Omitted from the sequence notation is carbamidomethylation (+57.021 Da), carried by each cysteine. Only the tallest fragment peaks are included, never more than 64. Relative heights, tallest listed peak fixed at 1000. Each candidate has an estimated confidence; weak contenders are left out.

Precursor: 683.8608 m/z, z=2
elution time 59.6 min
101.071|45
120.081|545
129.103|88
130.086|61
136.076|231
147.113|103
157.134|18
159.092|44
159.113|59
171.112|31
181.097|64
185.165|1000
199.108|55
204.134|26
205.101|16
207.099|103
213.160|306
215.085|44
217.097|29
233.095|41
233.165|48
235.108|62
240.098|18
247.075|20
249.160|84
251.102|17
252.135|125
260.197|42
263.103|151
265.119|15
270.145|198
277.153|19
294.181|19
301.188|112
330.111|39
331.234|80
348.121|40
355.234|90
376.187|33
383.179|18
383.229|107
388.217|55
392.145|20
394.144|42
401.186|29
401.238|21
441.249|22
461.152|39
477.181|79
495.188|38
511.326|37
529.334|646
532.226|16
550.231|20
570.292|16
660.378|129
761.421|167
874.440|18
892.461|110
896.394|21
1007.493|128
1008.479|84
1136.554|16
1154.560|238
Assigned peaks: 147.11 [y1 +K]; 260.20 [y2 +L]; 331.23 [y3 +A]; 529.33 [y5 +PT]; 660.38 [y6 +M]; 761.42 [y7 +T]; 892.46 [y8 +M]; 1007.49 [y9 +D]; 1154.56 [y10 +F]; 213.16 [b2 +VI]; 129.10 [y1-H2O]; 130.09 [y1-NH3]; 511.33 [y5-H2O]; 1136.55 [y10-H2O]; 185.17 [a2]; 171.11 [internal-PT-CO]; 181.10 [internal-PT-H2O]; 199.11 [internal-PT]; 205.10 [internal-MT-CO]; 215.09 [internal-MT-H2O]; 233.10 [internal-MT]; 235.11 [internal-FD-CO]; 247.08 [internal-DM]; 252.14 [internal-PTA-H2O]; 263.10 [internal-FD]; 270.15 [internal-PTA]; 330.11 [internal-DMT-H2O]; 348.12 [internal-DMT]; 376.19 [internal-IFD]; 383.23 [internal-PTAL]; 394.14 [internal-FDM]; 401.19 [internal-MPTA]; 495.19 [internal-FDMT]; 120.08 [imm. F]
ID: VIFDMTMPTALK
Assignment confidence: near certain
Chemical formula: C62H103N13O17S2 | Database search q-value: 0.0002 | Stretches of unproven order: V1-I2, P8-T9

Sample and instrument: Digestion of the proteins employed trypsin. Tandem mass spectra were obtained on Q Exactive.